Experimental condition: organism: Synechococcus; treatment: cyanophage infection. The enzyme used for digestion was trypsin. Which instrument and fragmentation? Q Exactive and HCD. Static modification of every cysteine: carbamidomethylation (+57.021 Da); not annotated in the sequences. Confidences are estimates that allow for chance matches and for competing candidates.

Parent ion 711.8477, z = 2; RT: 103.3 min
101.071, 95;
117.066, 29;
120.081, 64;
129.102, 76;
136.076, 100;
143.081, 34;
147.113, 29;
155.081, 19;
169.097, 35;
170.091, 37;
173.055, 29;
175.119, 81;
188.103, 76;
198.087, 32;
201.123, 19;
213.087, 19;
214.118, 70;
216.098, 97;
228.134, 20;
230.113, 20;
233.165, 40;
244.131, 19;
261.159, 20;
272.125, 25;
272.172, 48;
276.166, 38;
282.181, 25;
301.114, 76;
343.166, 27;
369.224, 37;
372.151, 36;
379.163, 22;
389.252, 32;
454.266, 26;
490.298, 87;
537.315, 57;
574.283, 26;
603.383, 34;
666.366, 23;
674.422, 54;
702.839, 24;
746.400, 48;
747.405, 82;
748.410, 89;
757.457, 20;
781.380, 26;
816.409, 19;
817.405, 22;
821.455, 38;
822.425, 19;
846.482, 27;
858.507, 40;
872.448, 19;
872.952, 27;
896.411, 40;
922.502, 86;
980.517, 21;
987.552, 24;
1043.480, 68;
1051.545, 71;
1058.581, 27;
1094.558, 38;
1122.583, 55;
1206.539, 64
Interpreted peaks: immonium Q 101.071; b2 173.055; y1 175.119; y2 276.166; b3 301.114; b4 372.151; y3 389.252; y4 490.298; y5 603.383; y6 674.422; precursor-H2O++ 702.839; y7-CH4SO 757.457; y7 821.455; y8-CH4SO 858.507; y8 922.502; y9-CH4SO 987.552; y9 1051.545; y10-CH4SO 1058.581; y10 1122.583
Hits:
#1 GDQAETM(ox)ALTLTR, confident, 99%
Modifications: oxidation on M7
Formula: C57H99N17O23S
Calculated mass: 1421.6820 Da
Mass error: -0.8 ppm
Share of listed intensity explained: 35%
Bonds covered: 11 of 12
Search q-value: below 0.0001
Neutral mass: 1421.681 Da